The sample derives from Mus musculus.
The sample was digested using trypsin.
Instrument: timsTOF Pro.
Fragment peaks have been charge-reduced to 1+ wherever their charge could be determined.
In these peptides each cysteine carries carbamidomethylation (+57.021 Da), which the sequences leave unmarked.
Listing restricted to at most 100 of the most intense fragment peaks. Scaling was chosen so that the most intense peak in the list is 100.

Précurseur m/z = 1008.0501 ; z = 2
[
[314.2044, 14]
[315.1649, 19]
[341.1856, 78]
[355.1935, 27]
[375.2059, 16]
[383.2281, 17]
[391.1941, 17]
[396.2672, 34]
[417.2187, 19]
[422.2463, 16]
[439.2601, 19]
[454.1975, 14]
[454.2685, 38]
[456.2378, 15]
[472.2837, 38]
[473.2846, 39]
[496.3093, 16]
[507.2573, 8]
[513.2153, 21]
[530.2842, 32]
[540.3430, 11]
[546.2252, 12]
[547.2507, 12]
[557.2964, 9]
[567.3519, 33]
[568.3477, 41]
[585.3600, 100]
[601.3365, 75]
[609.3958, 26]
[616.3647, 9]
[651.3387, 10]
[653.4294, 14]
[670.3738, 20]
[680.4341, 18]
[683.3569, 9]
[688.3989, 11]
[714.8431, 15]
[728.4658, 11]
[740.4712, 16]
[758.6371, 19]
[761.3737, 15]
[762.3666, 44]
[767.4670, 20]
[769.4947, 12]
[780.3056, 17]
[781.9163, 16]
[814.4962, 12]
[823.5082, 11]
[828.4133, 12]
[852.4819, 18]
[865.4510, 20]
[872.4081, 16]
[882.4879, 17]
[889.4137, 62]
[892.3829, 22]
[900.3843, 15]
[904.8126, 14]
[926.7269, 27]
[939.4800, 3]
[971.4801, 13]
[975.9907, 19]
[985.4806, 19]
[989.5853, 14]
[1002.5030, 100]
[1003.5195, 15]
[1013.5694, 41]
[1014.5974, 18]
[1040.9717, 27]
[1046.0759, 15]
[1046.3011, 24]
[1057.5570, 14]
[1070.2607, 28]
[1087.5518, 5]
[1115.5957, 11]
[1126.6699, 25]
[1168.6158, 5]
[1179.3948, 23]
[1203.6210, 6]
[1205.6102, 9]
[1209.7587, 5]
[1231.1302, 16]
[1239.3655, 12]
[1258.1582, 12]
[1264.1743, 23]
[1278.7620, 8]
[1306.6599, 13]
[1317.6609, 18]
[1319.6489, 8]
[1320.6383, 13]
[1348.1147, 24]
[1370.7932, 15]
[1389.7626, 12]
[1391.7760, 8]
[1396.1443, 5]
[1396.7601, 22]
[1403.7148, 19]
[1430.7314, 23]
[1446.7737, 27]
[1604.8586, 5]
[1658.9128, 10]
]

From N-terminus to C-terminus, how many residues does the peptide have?
18 residues in total.

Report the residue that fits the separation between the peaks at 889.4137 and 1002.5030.
The interval measures 113.0893 and matches leucine or isoleucine (L/I), residue mass 113.0841.

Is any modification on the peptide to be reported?
No modification to report.

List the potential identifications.
SVATLILDSLLQCPIDTR
Est. probability: 99%
Close rivals: nothing close

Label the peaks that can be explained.
ion	m/z
b4-H2O	341.19
y3	391.19
b5-H2O	454.27
b5	472.28
b6-H2O	567.35
b6	585.36
y5	601.34
b7-H2O	680.43
y6	761.37
y7-NH3	872.41
b9-H2O	882.49
y7	889.41
y8-NH3	985.48
y8	1002.50
b10	1013.57
y9	1115.60
b11	1126.67
y11	1317.66
b13-H2O	1396.76
y12	1430.73